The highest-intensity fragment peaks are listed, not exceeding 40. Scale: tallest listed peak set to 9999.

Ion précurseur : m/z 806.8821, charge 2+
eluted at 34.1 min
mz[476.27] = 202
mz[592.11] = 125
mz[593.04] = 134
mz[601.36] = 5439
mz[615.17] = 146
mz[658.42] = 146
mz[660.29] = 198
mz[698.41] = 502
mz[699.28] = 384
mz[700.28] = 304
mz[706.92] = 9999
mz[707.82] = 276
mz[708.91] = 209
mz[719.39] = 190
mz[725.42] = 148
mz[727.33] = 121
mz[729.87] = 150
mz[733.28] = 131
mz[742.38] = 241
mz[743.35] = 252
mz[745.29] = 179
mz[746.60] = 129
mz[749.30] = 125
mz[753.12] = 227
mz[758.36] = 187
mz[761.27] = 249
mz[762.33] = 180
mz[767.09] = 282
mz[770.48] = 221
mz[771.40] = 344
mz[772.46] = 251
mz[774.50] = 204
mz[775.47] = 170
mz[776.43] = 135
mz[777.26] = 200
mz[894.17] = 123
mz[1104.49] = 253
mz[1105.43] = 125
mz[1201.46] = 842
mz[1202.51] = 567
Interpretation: SLPNPPSNSGADATER
Certainty: highly likely
Modifications: none; Formula: C65H105N21O27; Intensity explained: 72%; Bonds covered: 4 of 15; Source protein: Aminotransferase class IV (TCDM_04704, V5B0F3); Location: 143-158; Stretches of unproven order: S1-L2, P3-N4, P6-D12, A13-R16
Identified fragments:
mz[476.27] = 202 = y4
mz[592.11] = 125 = unknown
mz[593.04] = 134 = unknown
mz[601.36] = 5439 = y12^2+
mz[615.17] = 146 = unknown
mz[658.42] = 146 = unknown
mz[660.29] = 198 = unknown
mz[698.41] = 502 = unknown
mz[699.28] = 384 = unknown
mz[700.28] = 304 = unknown
mz[706.92] = 9999 = y14^2+
mz[707.82] = 276 = unknown
mz[708.91] = 209 = unknown
mz[719.39] = 190 = unknown
mz[725.42] = 148 = unknown
mz[727.33] = 121 = unknown
mz[729.87] = 150 = unknown
mz[733.28] = 131 = unknown
mz[742.38] = 241 = unknown
mz[743.35] = 252 = unknown
mz[745.29] = 179 = unknown
mz[746.60] = 129 = unknown
mz[749.30] = 125 = unknown
mz[753.12] = 227 = unknown
mz[758.36] = 187 = unknown
mz[761.27] = 249 = unknown
mz[762.33] = 180 = unknown
mz[767.09] = 282 = unknown
mz[770.48] = 221 = unknown
mz[771.40] = 344 = unknown
mz[772.46] = 251 = unknown
mz[774.50] = 204 = unknown
mz[775.47] = 170 = unknown
mz[776.43] = 135 = unknown
mz[777.26] = 200 = unknown
mz[894.17] = 123 = unknown
mz[1104.49] = 253 = y11
mz[1105.43] = 125 = y11 13C
mz[1201.46] = 842 = y12
mz[1202.51] = 567 = y12 13C

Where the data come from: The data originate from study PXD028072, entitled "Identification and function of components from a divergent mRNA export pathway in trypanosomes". Organism of origin: Trypanosoma cruzi Dm28c. The sample: strain: Dm28c; treatment: pull-down bait TcSub2. The proteins were cleaved with trypsin. MS instrument: LTQ Orbitrap XL ETD. Fragments were measured at unit resolution, so match them within 0.5 m/z.